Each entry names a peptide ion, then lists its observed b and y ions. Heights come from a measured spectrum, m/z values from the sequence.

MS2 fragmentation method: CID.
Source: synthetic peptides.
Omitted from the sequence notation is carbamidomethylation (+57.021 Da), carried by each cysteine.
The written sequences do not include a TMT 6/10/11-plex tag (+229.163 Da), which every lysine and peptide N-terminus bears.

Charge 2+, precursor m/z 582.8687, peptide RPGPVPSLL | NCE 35
<peaks>
- 245.186 0.07 = y(2)
- 319.203 0.03 = b(4)(2+)
- 332.218 0.01 = y(3)
- 368.737 0.09 = b(5)(2+)
- 386.271 0.20 = b(1)
- 417.263 0.12 = b(6)(2+)
- 429.271 0.33 = y(4)
- 460.779 0.59 = b(7)(2+)
- 483.324 0.02 = b(2)
- 517.321 1.00 = b(8)(2+)
- 528.339 0.03 = y(5)
- 540.346 0.12 = b(3)
- 625.392 0.01 = y(6)
- 637.398 0.05 = b(4)
- 736.467 0.46 = b(5)
- 779.466 0.21 = y(8)
- 920.552 0.08 = b(7)
- 1033.636 0.03 = b(8)
</peaks>

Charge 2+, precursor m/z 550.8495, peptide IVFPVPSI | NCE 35
<peaks>
- 219.134 0.02 = y(2)
- 316.187 0.77 = y(3)
- 442.323 0.04 = b(2)
- 512.308 0.03 = y(5)
- 589.391 0.03 = b(3)
- 785.512 1.00 = b(5)
</peaks>

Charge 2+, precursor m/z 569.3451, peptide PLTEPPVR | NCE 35
<peaks>
- 175.119 0.04 = y(1)
- 440.307 0.06 = b(2)
- 468.293 1.00 = y(4)
- 541.355 0.09 = b(3)
- 597.336 0.02 = y(5)
- 670.397 0.90 = b(4)
- 698.383 0.04 = y(6)
- 767.450 0.02 = b(5)
- 811.467 0.01 = y(7)
- 864.503 0.01 = b(6)
- 963.571 0.08 = b(7)
</peaks>

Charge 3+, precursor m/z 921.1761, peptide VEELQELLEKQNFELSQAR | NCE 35
<peaks>
- 329.239 0.17 = b(1)
- 374.215 0.04 = y(3)
- 458.281 0.27 = b(2)
- 461.247 0.13 = y(4)
- 574.331 0.44 = y(5)
- 587.324 0.48 = b(3)
- 700.408 0.35 = b(4)
- 703.373 0.17 = y(6)
- 725.404 0.98 = y(10)(2+)
- 789.925 0.37 = y(11)(2+)
- 828.466 0.38 = b(5)
- 835.492 0.73 = b(10)(2+)
- 846.468 0.33 = y(12)(2+)
- 850.442 0.17 = y(7)
- 899.522 0.48 = b(11)(2+)
- 903.010 0.60 = y(13)(2+)
- 956.543 0.48 = b(12)(2+)
- 957.509 0.77 = b(6)
- 964.485 0.35 = y(8)
- 967.531 0.21 = y(14)(2+)
- 1030.077 0.37 = b(13)(2+)
- 1031.560 0.21 = y(15)(2+)
- 1070.593 0.42 = b(7)
- 1088.102 0.52 = y(16)(2+)
- 1092.543 0.31 = y(9)
- 1094.599 1.00 = b(14)(2+)
- 1151.141 0.37 = b(15)(2+)
- 1152.624 0.31 = y(17)(2+)
- 1183.677 0.27 = b(8)
- 1194.657 0.19 = b(16)(2+)
- 1217.145 0.75 = y(18)(2+)
- 1258.686 0.19 = b(17)(2+)
- 1294.205 0.54 = b(18)(2+)
- 1312.720 0.33 = b(9)
- 1449.801 0.12 = y(10)
- 1578.844 0.10 = y(11)
- 1691.928 0.04 = y(12)
</peaks>

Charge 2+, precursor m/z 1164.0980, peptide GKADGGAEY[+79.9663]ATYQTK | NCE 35
<peaks>
- 376.276 0.03 = y(1)
- 477.323 0.04 = y(2)
- 605.382 0.05 = y(3)
- 644.450 0.08 = b(2)
- 715.487 0.07 = b(3)
- 768.445 0.05 = y(4)
- 830.514 1.00 = b(4)
- 869.493 0.04 = y(5)
- 887.535 0.04 = b(5)
- 940.530 0.04 = y(6)
- 944.557 0.03 = b(6)
- 1015.594 0.04 = b(7)
- 1021.006 0.02 = y(14)(2+)
- 1144.636 0.04 = b(8)
- 1183.560 0.04 = y(7)
- 1383.640 0.03 = y(9)
- 1387.666 0.02 = b(9)
- 1440.661 0.02 = y(10)
- 1458.703 0.02 = b(10)
- 1497.682 0.49 = y(11)
- 1612.709 0.03 = y(12)
- 1683.746 0.02 = y(13)
- 1722.814 0.02 = b(12)
- 1850.873 0.02 = b(13)
</peaks>

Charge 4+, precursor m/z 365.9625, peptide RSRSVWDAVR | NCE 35
<peaks>
- 173.116 0.04 = y(3)(2+)
- 175.119 0.25 = y(1)
- 193.639 0.03 = b(1)(2+)
- 210.473 0.09 = b(3)(3+)
- 230.629 0.32 = y(4)(2+)
- 237.155 0.02 = b(2)(2+)
- 239.484 0.18 = b(4)(3+)
- 272.506 0.14 = b(5)(3+)
- 274.187 0.28 = y(2)
- 315.206 0.11 = b(3)(2+)
- 323.669 0.05 = y(5)(2+)
- 330.182 0.05 = y(8)(3+)
- 334.533 0.29 = b(6)(3+)
- 345.224 0.78 = y(3)
- 358.722 0.38 = b(4)(2+)
- 373.203 1.00 = y(6)(2+)
- 386.271 0.13 = b(1)
- 396.554 0.38 = b(8)(3+)
- 408.256 0.15 = b(5)(2+)
- 416.719 0.02 = y(7)(2+)
- 429.577 0.16 = b(9)(3+)
- 460.251 0.50 = y(4)
- 473.303 0.03 = b(2)
- 494.770 0.05 = y(8)(2+)
- 501.296 0.08 = b(6)(2+)
- 538.286 0.08 = y(9)(2+)
- 558.809 0.10 = b(7)(2+)
- 594.328 0.32 = b(8)(2+)
- 643.862 0.03 = b(9)(2+)
- 646.331 0.05 = y(5)
- 745.399 0.04 = y(6)
</peaks>

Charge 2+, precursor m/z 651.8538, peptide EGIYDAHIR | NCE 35
<peaks>
- 288.203 0.01 = y(2)
- 359.213 0.07 = b(1)
- 416.234 0.05 = b(2)
- 425.262 0.02 = y(3)
- 496.299 0.98 = y(4)
- 508.256 0.16 = b(7)(2+)
- 529.318 0.08 = b(3)
- 564.798 0.06 = b(8)(2+)
- 611.326 0.18 = y(5)
- 692.382 0.03 = b(4)
- 774.389 0.07 = y(6)
- 807.409 1.00 = b(5)
- 878.446 0.11 = b(6)
- 887.473 0.03 = y(7)
- 944.495 0.12 = y(8)
- 1015.505 0.08 = b(7)
- 1128.589 0.10 = b(8)
</peaks>

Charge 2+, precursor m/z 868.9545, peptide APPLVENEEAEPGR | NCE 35
<peaks>
- 301.207 0.12 = b(1)
- 329.193 0.13 = y(3)
- 398.260 0.01 = b(2)
- 529.273 0.07 = y(5)
- 608.397 0.02 = b(4)
- 658.315 0.05 = y(6)
- 670.328 0.04 = y(12)(2+)
- 707.465 0.04 = b(5)
- 718.854 1.00 = y(13)(2+)
- 787.358 0.02 = y(7)
- 836.508 0.06 = b(6)
- 901.401 0.06 = y(8)
- 1030.444 0.06 = y(9)
- 1079.593 0.03 = b(8)
- 1129.512 0.05 = y(10)
- 1208.636 0.06 = b(9)
- 1242.596 0.02 = y(11)
- 1279.673 0.02 = b(10)
- 1339.649 0.05 = y(12)
- 1408.716 0.16 = b(11)
- 1436.702 0.47 = y(13)
</peaks>

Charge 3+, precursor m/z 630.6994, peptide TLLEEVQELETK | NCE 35
<peaks>
- 331.218 0.02 = b(1)
- 360.229 0.02 = y(4)(2+)
- 376.276 1.00 = y(1)
- 424.750 0.04 = y(5)(2+)
- 444.302 0.02 = b(2)
- 477.323 0.87 = y(2)
- 488.779 0.07 = y(6)(2+)
- 538.313 0.04 = y(7)(2+)
- 557.386 0.09 = b(3)
- 602.835 0.09 = y(8)(2+)
- 606.366 0.64 = y(3)
- 667.356 0.04 = y(9)(2+)
- 686.429 0.09 = b(4)
- 719.450 0.16 = y(4)
- 815.471 0.33 = b(5)
- 848.493 0.07 = y(5)
- 914.540 0.53 = b(6)
- 1042.598 0.15 = b(7)
- 1171.641 0.15 = b(8)
</peaks>